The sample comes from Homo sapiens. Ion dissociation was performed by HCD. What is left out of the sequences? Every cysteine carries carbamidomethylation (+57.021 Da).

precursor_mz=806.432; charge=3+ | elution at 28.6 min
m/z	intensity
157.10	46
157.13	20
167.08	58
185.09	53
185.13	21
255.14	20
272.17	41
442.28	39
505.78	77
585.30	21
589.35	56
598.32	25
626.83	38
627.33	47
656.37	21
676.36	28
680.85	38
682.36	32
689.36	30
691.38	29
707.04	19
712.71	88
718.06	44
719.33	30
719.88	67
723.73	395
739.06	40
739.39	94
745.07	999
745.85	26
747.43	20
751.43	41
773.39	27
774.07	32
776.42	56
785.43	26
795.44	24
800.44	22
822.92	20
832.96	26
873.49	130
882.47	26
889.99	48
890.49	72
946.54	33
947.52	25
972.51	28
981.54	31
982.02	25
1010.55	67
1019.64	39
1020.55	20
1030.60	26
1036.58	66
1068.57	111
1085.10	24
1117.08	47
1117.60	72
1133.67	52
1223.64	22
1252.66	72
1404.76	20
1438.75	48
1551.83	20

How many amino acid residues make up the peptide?
Residues: 23.

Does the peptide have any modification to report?
Yes; oxidation on M5.

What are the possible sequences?
PSPPM[Oxidation]INLISVGGQHQGVFGLPR
Match confidence: secure
Other possibilities: none

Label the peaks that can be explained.
m/z 745.07: y21 3+
m/z 873.49: y8
m/z 1068.57: y20 2+
m/z 712.71: y20 3+
m/z 505.78: y9 2+
m/z 890.49: y17 2+ isotope
m/z 1252.66: y12
m/z 1010.55: y9
m/z 719.88: y14 2+
m/z 1036.58: y20-CH4SO 2+
m/z 167.08: b2-H2O
m/z 589.35: y5
m/z 776.42: y15 2+
m/z 185.09: b2
m/z 1438.75: y14
m/z 889.99: y17 2+
m/z 627.33: y12 2+ isotope
m/z 1117.08: y21 2+
m/z 157.10: a2
m/z 272.17: y2
m/z 442.28: y4
m/z 626.83: y12 2+
m/z 946.54: y18 2+
m/z 682.36: int(PPM[Oxidation]INL)
m/z 689.36: b7-CH4SO
m/z 676.36: y13 2+
m/z 832.96: y16 2+
m/z 598.32: y11 2+
m/z 1085.10: y21-CH4SO 2+
m/z 800.44: prec-H2O 3+
m/z 585.30: int(PM[Oxidation]INL)
m/z 1551.83: y15
m/z 255.14: y2-NH3